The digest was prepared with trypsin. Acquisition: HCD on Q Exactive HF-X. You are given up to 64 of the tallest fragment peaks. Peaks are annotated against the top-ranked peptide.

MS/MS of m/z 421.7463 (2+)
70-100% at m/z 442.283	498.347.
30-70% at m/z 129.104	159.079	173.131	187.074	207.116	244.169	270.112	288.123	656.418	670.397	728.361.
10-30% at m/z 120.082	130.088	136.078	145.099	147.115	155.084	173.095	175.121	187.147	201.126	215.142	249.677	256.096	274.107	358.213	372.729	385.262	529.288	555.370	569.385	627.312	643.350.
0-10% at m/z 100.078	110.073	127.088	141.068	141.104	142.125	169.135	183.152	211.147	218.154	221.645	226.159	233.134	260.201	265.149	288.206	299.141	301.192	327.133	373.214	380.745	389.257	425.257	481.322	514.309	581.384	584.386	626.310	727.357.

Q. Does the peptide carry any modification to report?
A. No reportable modification.

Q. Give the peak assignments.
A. 175.121: y1 +R | 288.206: y2 +L | 498.347: y4 +PI | 249.677: y4 2+ | 569.385: y5 +A | 656.418: y6 +S | 187.074: b2 +DA | 274.107: b3 +S | 481.322: y4-NH3 | 256.096: b3-H2O | 327.133: b4-H2O | 159.079: a2

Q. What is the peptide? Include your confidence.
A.
1. DASAPILR (confidence 98%)

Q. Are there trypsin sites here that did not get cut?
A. None were missed.

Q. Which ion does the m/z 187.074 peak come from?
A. The peak at m/z 187.074 is b2: the first 2 residues (DA), charge 1+.

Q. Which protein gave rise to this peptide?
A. Transporter (RAK27_06605, A0AAW9JUR0, Carnobacterium maltaromaticum), residues 205 to 212.